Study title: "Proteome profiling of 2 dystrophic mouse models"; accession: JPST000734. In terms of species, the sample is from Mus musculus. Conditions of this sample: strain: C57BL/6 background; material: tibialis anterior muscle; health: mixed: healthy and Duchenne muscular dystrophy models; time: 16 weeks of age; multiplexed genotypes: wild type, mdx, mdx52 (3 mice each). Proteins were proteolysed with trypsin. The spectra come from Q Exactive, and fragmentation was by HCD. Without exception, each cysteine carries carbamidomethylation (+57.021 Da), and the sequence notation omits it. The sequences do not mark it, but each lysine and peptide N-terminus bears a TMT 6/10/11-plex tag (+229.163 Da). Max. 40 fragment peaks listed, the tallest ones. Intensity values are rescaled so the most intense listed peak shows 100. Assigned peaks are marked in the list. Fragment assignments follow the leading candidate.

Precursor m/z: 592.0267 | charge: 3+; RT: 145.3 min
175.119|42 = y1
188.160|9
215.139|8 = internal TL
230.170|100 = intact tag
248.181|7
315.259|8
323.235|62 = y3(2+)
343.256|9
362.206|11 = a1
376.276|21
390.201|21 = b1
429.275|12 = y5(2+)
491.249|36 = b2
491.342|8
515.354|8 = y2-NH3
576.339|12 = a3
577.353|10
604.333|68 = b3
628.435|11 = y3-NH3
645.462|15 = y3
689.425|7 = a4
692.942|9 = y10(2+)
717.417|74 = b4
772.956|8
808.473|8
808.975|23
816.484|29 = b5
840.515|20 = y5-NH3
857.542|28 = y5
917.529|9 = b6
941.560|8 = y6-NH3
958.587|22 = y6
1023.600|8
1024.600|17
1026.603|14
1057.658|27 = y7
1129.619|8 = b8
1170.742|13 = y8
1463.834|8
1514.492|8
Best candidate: CTLLVTPDLKR
Conf.: near certain
Modified residues: only the fixed ones; Formula: C73[13C]8H142N18[15N]2O21S; Matched intensity: 80%; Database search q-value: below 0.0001; Protein match: Myomesin 2 (Myom2, Q14BI5); Position in protein: 299-309; Precursor neutral mass: 1773.058 Da